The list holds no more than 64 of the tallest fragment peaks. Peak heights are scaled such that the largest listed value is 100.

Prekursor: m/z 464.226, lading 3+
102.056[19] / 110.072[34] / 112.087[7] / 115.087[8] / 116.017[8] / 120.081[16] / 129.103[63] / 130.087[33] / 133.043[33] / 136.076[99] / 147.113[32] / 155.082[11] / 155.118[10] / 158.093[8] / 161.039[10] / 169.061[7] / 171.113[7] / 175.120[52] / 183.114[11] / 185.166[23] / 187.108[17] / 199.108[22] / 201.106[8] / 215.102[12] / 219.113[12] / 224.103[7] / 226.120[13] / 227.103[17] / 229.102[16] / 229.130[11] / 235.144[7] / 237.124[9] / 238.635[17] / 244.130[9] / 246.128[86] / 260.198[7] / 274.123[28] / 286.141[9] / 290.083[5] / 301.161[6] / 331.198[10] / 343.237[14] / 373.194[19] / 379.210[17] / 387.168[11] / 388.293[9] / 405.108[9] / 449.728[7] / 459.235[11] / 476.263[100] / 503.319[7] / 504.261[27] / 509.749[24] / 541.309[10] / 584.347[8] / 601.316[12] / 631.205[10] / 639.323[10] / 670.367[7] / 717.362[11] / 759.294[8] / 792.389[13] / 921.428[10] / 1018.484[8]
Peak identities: 147.113: y1 | 260.198: y2 | 388.293: y3 | 503.319: y4 | 792.389: y6 | 921.428: y7 | 1018.484: y8 | 509.749: y8(2+) | 274.123: b2 | 373.194: b3 | 129.103: y1-18 | 130.087: y1-17 | 133.043: a1 | 246.128: a2 | 405.108: int C(cam)ED | 631.205: int PEC(cam)ED | 759.294: int PEC(cam)EDK | 102.056: Imm-E
Shortlist:
1. C(cam)LVPEC(cam)EDKIK - 99%
Mods: carbamidomethylation on C1 and carbamidomethylation on C6
Molecular formula: C58H99N15O20S2
Theoretical neutral mass: 1389.6632 Da
Share of listed intensity explained: 35%
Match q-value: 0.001
Taxon: Neurospora crassa
Peptide ends: one end was not made by the enzyme
Order not shown by the fragments: C1-L2, C6-E7

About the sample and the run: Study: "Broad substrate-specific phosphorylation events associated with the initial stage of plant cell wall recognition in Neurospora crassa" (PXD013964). Species sampled: Neurospora crassa. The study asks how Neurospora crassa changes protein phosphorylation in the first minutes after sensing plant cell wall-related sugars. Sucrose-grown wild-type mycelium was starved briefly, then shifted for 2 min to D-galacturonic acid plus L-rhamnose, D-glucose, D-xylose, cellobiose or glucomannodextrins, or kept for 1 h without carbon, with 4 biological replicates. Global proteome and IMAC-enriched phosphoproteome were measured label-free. Conditions of this sample: strain: FGSC 2489; genotype: wild type; medium: Vogel's salts, pre-grown on 2% sucrose; treatment: cellobiose; dose: 0.5%; time: 2 minute. Proteolytic enzyme: trypsin. MS/MS acquired on Q Exactive.